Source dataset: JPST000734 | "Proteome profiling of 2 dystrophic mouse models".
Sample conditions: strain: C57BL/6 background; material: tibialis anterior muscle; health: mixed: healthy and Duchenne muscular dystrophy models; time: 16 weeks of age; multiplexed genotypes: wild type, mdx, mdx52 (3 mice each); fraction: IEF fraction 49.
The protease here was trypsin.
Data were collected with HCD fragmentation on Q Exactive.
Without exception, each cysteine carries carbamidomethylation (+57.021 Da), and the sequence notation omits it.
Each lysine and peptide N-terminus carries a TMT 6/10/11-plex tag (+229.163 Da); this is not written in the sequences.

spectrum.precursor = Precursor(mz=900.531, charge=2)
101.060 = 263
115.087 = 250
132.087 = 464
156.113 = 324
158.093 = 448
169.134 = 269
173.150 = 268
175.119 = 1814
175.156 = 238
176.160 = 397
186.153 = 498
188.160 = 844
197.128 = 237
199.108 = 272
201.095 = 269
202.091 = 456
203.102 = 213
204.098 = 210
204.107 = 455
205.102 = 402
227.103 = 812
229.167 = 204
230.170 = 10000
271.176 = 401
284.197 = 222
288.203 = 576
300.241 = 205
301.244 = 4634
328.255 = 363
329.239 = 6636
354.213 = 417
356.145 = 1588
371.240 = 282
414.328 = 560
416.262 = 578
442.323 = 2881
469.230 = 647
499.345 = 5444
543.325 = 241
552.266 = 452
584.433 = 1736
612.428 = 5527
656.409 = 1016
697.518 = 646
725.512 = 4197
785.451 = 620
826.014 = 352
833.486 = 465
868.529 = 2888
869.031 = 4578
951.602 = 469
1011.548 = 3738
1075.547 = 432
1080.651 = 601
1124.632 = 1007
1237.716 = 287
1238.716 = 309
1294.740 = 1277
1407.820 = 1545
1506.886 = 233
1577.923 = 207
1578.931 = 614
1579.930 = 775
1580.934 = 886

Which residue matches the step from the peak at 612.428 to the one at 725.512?
The two peaks differ by 113.084; this matches leucine or isoleucine (L/I), residue mass 113.084.

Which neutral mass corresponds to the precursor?
1799.047 Da, from (m/z − 1.00728) × 2.

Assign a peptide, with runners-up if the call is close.
VLGLLPEEITAM(+15.99)LR (confidence 99%)

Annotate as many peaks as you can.
ion	m/z
y1	175.119
y2	288.203
y9	1075.547
b1	329.239
b2	442.323
b3	499.345
b4	612.428
b5	725.512
b7	951.602
b8	1080.651
y1-NH3	158.093
y2-NH3	271.176
y3-CH4SO	371.240
y5-CH4SO	543.325
y6-CH4SO	656.409
y7-CH4SO	785.451
y9-CH4SO	1011.548
y10-CH4SO	1124.632
y11-CH4SO	1237.716
y12-CH4SO	1294.740
y13-CH4SO	1407.820
a1	301.244
a2	414.328
a4	584.433
a5	697.518
precursor-CH4SO²⁺	868.529
int. PE-CO	199.108
int. PE	227.103
int. LGL	284.197
int. PEE	356.145
int. LPEE	469.230
tag ion	230.170
precursor-CH4SO²⁺+i	869.031
y11-CH4SO+i	1238.716

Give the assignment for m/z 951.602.
Assignment for m/z 951.602: b7, i.e. the first 7 residues (VLGLLPE), charge 1+.

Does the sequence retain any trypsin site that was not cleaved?
It has none.

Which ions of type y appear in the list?
y1, y2 and y9.